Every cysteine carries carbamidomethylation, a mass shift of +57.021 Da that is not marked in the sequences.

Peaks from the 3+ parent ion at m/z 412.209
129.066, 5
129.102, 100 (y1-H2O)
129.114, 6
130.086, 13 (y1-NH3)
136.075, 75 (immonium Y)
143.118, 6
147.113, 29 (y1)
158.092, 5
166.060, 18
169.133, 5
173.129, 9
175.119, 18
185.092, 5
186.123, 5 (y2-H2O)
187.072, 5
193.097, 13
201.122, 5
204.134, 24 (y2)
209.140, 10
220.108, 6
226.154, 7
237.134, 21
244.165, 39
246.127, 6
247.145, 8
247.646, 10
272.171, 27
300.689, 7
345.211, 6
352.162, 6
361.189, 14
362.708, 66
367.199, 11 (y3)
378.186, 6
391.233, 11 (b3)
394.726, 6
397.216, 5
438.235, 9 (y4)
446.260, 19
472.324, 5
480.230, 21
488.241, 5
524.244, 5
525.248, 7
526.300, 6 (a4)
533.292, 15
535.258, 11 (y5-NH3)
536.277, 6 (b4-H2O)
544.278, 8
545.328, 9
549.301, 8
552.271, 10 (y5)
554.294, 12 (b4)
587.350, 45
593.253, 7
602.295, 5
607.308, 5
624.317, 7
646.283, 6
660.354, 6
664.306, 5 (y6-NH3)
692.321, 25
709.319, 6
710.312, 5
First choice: KVYYENAYGK (almost certain, 99%)
Probable second peptide in the scan: VKGEYDVTTPK, charge 3, m/z 412.89; its peaks: 244.165 [y2], 345.211 [y3], 446.260 [y4], 545.328 [y5], 660.354 [y6], 692.321 [b6]

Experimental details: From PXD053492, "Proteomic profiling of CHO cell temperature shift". Taxon: Cricetulus griseus. Sample details: strain: CHO-K1 (monoclonal antibody producing); material: cells; medium: SFM-II; treatment: 37 °C (no shift). Cleavage enzyme: trypsin. The fragmentation method was HCD, and the measurements were made on Orbitrap Eclipse.